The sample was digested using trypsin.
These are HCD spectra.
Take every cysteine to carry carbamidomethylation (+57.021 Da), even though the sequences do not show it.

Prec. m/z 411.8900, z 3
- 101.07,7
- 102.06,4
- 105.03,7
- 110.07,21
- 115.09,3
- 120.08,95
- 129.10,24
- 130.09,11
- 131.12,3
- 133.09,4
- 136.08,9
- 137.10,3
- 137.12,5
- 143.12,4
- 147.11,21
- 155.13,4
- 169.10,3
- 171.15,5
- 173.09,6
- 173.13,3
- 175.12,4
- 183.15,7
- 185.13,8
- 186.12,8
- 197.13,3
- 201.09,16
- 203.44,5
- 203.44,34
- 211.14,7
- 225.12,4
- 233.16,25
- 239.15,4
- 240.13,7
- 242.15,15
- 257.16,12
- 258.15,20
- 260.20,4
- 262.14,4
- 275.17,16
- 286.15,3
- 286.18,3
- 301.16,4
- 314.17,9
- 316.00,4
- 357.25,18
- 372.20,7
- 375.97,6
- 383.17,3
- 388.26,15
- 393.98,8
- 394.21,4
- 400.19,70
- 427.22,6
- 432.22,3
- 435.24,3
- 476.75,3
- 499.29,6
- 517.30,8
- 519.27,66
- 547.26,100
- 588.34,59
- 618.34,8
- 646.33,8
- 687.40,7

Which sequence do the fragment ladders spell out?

Charge 3+ and m/z 411.8900 put the neutral mass of the precursor at 1232.648 Da.

The y series is read from the C-terminus and starts from water plus a proton (19.018):
y1 147.11: +128.09 = K
y2 275.17: +128.06 = Q
y3 388.26: +113.09 = L/I
y4 517.30: +129.04 = E
y5 588.34: +71.04 = A
y6 687.40: +99.06 = V
Difference between MH+ and the last y ion: 546.26 = residues left unassigned

Reading from the N-terminal end, the b series starts at a proton (1.007):
b2 286.15: +285.14 = a gap consistent with E + R, or V + W
b3 400.19: +114.04 = N
b4 547.26: +147.07 = F
b5 646.33: +99.07 = V

These singly charged ions give only part of the sequence: <gap 285.14>NFVAELQK. L = Leu or Ile.

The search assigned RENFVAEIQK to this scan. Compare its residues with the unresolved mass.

285.14 = RE (calculated 285.144)
The whole peptide comes to 1232.651 Da, against 1232.648 measured.

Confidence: 0.99
Fragment assignments: y1 +K at 147.11, y2 +Q at 275.17, y3 +I at 388.26, y4 +E at 517.30, y5 +A at 588.34, y6 +V at 687.40, b2 +RE at 286.15, b3 +N at 400.19, b4 +F at 547.26, b5 +V at 646.33, y1-H2O at 129.10, y1-NH3 at 130.09, y2-H2O at 257.16, y2-NH3 at 258.15, y4-H2O at 499.29, b3-NH3 at 383.17, a3 at 372.20, a4 at 519.27, a5 at 618.34, int AE-CO at 173.09, int AE at 201.09, int IQ at 242.15, int AEI at 314.17, int NFVA at 432.22, imm Q at 101.07, imm E at 102.06, imm F at 120.08